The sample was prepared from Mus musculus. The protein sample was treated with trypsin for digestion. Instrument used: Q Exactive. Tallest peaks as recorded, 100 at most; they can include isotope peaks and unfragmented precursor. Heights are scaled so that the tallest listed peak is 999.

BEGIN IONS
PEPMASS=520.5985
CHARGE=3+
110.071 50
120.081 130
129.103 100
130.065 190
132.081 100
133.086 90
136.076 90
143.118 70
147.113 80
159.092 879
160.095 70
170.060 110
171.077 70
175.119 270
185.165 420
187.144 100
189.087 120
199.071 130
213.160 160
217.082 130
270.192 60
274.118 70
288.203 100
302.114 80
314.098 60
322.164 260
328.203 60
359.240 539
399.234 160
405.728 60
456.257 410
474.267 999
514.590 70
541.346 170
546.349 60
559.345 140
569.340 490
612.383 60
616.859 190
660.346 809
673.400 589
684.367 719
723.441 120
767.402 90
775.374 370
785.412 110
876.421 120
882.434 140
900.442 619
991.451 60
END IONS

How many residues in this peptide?
Number of residues: 13.

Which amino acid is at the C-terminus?
Arginine [R].

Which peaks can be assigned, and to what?
175.119 is y1, 288.203 is y2, 359.240 is y3, 474.267 is y4, 660.346 is y5, 775.374 is y6, 876.421 is y7, 991.451 is y8, 270.192 is b2, 399.234 is b3, 456.257 is b4, 569.340 is b5, 684.367 is b6, 785.412 is b7, 900.442 is b8, 322.164 is y5-NH3²⁺, 767.402 is b7-H2O, 882.434 is b8-H2O, 541.346 is a5, 514.590 is precursor-H2O³⁺, 189.087 is int. DT-CO, 199.071 is int. DT-H2O, 217.082 is int. DT, 274.118 is int. DW-CO, 302.114 is int. DW, 159.092 is immonium W, 160.095 is immonium W isotope

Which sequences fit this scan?
RLEGLDTDWDALR - high

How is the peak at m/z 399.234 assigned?
It is b3 at m/z 399.234: the first 3 residues (RLE), charge 1+.

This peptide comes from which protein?
Spectrin beta chain, erythrocytic (Sptb, P15508), residues 1134 to 1146.

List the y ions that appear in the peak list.
y1, y2, y3, y4, y5, y6, y7 and y8.

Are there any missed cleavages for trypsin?
After R1; 1 in total.